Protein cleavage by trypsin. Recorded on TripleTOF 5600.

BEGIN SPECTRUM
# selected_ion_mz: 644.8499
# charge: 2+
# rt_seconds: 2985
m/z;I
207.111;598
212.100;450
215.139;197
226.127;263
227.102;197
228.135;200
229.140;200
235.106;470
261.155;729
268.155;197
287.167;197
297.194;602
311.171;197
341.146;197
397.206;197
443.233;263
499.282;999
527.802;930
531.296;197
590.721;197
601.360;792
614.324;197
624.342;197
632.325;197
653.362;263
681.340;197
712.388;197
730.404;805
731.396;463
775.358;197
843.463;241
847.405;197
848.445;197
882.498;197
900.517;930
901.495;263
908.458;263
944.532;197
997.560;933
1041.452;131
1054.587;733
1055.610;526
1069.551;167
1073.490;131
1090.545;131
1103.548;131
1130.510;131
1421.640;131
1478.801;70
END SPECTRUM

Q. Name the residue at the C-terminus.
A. Lysine [K].

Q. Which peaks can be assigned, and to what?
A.
261.16 → y2
601.36 → y6
730.40 → y7
900.52 → y9
997.56 → y10
499.28 → y10²⁺
1054.59 → y11
527.80 → y11²⁺
235.11 → b2
712.39 → y7-H2O
882.50 → y9-H2O
207.11 → a2
212.10 → int(GPG)
397.21 → int(PGLE)

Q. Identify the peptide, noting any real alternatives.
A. AYGPGLEGGLINK
Certainty: 99%

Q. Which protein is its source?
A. Calponin-homology (CH) domain-containing protein (A0A8C7QYF2), residues 1414 to 1426; number of other genes with the same peptide: 10.

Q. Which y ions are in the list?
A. y2, y6, y7, y9, y10 and y11.

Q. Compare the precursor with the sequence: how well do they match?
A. That is an error of +2.3 ppm, since the calculated m/z is 644.8484.

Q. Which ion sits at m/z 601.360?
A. m/z 601.360 is assigned as y6, that is, the last 6 residues (GGLINK), charge 1+.